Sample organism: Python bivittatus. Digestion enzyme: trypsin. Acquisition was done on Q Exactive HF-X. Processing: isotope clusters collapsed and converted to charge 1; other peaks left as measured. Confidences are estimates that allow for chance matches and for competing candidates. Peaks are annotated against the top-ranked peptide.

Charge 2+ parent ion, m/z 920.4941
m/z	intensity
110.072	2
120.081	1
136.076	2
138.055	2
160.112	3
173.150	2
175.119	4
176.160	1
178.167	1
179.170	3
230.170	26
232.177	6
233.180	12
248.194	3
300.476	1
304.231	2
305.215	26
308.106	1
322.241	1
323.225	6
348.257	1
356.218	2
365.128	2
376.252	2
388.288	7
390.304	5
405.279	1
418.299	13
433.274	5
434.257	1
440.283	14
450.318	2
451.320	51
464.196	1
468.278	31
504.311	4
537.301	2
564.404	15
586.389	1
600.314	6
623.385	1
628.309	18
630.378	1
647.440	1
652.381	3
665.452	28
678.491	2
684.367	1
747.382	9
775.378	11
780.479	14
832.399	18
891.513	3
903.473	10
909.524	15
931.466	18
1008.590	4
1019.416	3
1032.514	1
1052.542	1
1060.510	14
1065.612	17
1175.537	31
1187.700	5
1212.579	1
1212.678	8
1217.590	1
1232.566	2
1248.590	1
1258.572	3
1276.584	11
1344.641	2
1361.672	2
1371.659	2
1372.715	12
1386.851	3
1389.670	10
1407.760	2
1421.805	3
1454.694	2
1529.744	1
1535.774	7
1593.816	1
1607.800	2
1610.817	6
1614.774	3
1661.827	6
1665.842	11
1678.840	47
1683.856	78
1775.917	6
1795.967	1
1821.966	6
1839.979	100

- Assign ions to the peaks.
    451.320 y1 +K(tmtpro)
  564.404 y2 +L
  665.452 y3 +T
  780.479 y4 +D
  909.524 y5 +E
  1008.590 y6 +V
  1065.612 y7 +G
  1212.678 y8 +F
  1372.715 y9 +C(cam)
  468.278 b1 +(tmtpro)-Y
  628.309 b2 +C(cam)
  775.378 b3 +F
  832.399 b4 +G
  931.466 b5 +V
  1060.510 b6 +E
  1175.537 b7 +D
  1276.584 b8 +T
  1389.670 b9 +L
  647.440 y3-H2O
  891.513 y5-H2O
  1258.572 b8-H2O
  1371.659 b9-H2O
  440.283 a1
  600.314 a2
  747.382 a3
  903.473 a5
  1032.514 a6
  1248.590 a8
  1361.672 a9
  1839.979 precursor
  308.106 internal C(cam)F
  365.128 internal C(cam)FG
  464.196 internal C(cam)FGV
  120.081 Imm-F
  136.076 Imm-Y
  305.215 whole tag

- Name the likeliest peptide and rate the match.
  (tmtpro)-YC(cam)FGVEDTLK(tmtpro)
Probability correct: 0.99
Lower-ranked matches: n/a

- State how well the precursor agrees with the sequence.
  The theoretical value, m/z 920.4940, yields a relative error of +0.2 ppm.

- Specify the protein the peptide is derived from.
  Eukaryotic peptide chain release factor subunit 1 (LOC103066962, A0A9F2RAY6), residues 130 to 139.

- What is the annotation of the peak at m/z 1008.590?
  That peak, m/z 1008.590, is y6: the last 6 residues (VEDTLK), charge 1+.

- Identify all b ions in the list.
  b1, b2, b3, b4, b5, b6, b7, b8 and b9.